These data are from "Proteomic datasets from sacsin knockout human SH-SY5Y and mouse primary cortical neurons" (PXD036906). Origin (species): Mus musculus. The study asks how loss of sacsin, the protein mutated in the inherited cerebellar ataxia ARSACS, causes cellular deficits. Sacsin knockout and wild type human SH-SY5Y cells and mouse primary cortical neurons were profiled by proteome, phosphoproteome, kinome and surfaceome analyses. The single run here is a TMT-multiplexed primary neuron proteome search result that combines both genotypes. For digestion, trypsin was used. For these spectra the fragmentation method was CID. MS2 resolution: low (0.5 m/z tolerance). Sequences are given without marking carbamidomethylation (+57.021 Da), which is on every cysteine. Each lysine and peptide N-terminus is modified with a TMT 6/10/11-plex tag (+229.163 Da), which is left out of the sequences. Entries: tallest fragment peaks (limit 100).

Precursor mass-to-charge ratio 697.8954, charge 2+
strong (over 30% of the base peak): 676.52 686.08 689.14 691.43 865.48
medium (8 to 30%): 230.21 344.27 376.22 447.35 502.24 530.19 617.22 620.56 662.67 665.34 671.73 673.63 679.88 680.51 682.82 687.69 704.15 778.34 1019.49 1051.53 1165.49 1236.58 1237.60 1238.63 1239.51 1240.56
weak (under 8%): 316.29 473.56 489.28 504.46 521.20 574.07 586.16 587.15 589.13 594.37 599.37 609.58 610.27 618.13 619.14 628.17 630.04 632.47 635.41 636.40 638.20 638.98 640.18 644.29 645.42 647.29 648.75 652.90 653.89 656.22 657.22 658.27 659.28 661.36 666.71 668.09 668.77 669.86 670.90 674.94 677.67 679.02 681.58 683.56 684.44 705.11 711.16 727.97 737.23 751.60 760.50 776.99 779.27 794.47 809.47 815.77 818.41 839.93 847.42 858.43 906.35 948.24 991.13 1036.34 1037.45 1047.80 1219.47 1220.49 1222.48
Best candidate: NWSSPFAK [0.99]
Modifications: only the fixed ones
Mass error: +0.2 ppm
Share of listed intensity explained: 42%
Backbone bonds with an ion: 7 of 7
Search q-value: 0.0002
Protein match: Aspartate--tRNA ligase, mitochondrial (Dars2, Q8BIP0)
Residues the ladder does not order: none
Peak identities: 344.27 = b1, 376.22 = y1, 447.35 = y2, 502.24 = a2, 530.19 = b2, 594.37 = y3, 617.22 = b3, 618.13 = b3 13C, 689.14 = prec-H2O^2, 691.43 = y4, 760.50 = y5-H2O, 778.34 = y5, 779.27 = y5 13C, 847.42 = y6-H2O, 865.48 = y6, 1019.49 = b7, 1051.53 = y7